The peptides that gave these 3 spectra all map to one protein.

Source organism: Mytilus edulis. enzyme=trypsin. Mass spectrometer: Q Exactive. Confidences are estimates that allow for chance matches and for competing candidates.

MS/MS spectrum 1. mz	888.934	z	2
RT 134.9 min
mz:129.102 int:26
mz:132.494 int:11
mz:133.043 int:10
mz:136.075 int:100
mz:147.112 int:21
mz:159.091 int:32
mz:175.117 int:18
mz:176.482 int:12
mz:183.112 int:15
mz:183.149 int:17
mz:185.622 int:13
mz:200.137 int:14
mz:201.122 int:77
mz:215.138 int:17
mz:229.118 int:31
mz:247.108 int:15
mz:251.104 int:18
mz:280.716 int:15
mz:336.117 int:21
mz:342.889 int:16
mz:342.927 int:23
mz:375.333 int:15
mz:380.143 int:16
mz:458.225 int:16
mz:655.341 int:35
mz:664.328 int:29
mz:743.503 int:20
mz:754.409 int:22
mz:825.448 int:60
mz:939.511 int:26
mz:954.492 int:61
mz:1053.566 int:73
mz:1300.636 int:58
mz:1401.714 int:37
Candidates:
1) DLFTSC(+57.02)VEAVTEHLR | secure
Fragment matches: a2 201.122, y9 1053.566, y8 954.492, y7 825.448, y11 1300.636, y5 655.341, b2 229.118, y6 754.409, y1 175.117, imm C(cam) 133.043

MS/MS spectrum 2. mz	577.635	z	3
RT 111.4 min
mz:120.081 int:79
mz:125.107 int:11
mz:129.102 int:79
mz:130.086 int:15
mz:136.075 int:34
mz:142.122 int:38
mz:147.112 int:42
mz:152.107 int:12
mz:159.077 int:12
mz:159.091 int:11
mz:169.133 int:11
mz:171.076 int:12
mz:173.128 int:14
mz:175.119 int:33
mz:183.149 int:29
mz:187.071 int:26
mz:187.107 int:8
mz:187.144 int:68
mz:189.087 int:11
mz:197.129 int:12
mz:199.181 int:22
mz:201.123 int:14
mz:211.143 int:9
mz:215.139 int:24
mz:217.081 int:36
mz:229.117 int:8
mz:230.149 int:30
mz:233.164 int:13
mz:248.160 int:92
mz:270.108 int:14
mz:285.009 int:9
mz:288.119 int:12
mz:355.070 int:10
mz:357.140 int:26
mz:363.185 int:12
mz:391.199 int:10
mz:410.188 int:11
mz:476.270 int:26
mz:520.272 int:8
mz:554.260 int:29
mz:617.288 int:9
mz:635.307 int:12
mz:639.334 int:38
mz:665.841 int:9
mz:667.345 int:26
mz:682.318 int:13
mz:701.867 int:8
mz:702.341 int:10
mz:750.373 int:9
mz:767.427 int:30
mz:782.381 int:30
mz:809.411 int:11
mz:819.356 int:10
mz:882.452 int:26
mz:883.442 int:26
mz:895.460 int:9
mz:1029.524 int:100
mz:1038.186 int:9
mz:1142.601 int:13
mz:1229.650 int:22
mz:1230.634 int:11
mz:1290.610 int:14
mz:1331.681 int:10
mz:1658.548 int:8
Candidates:
1) LTDATSIFDKYLDTK | secure
Fragment matches: y8 1029.524, y2 248.160, imm F 120.081, y1-H2O 129.102, a2 187.144, y1 147.112, y5 639.334, int. TD 217.081, imm Y 136.075, y2-H2O 230.149, y6 767.427, int. FDKY 554.260, int. DA 187.071, y7 882.452, y4 476.270, b2 215.139, y10 1229.650, y1-NH3 130.086, int. SI 201.123, int. SI-CO 173.128, int. TDA-H2O 270.108, y9 1142.601, y3 363.185, b2-H2O 197.129, int. DA-CO 159.077, int. TDA 288.119, int. TS-H2O 171.076, y14^2+ 809.411, int. TS 189.087, int. FDK 391.199, y11^2+ 665.841, y13-NH3^2+ 750.373, int. LD 229.117, int. DKYL 520.272

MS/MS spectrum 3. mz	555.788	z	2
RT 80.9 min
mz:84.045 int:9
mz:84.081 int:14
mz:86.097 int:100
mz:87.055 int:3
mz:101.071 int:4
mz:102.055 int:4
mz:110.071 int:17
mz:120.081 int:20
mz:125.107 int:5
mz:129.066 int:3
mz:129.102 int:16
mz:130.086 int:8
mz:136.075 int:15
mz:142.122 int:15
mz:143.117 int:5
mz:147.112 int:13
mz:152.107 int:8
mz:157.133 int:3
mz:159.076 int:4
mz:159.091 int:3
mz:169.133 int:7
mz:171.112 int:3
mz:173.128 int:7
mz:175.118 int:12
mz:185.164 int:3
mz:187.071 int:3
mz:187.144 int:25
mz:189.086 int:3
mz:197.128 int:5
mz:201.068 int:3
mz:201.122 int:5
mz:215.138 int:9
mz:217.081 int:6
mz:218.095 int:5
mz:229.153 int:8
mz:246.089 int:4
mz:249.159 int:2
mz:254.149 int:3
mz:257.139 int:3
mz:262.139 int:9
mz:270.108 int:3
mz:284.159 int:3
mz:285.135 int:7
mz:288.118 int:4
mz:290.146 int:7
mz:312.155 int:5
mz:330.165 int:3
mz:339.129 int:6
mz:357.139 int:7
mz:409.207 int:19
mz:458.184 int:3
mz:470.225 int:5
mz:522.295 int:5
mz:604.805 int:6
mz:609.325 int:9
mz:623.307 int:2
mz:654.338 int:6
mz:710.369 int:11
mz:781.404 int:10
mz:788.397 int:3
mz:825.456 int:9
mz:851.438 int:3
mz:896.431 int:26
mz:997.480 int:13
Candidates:
1) LTDATSIFDK | secure
Fragment matches: imm L/I 86.097, y8 896.431, a2 187.144, imm F 120.081, y3 409.207, y1-H2O 129.102, imm K-NH3 84.081, y9 997.480, y1 147.112, y6 710.369, y7 781.404, y2 262.139, b2 215.138, y5 609.325, y1-NH3 130.086, int. SI-CO 173.128, int. TD 217.081, b3-H2O 312.155, y4 522.295, int. SI 201.122, b2-H2O 197.128, int. DA-CO 159.076, int. TDA 288.118, int. TDA-H2O 270.108, int. TS 189.086, int. DA 187.071, b3 330.165

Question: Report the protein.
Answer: G protein-coupled receptor kinase (MEDL_46527, A0A8S3TJX5).

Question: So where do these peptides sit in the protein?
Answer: LTDATSIFDK (97-106), LTDATSIFDKYLDTK (97-111), DLFTSCVEAVTEHLR (139-153).

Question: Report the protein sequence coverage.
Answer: 30/571 residues (5%).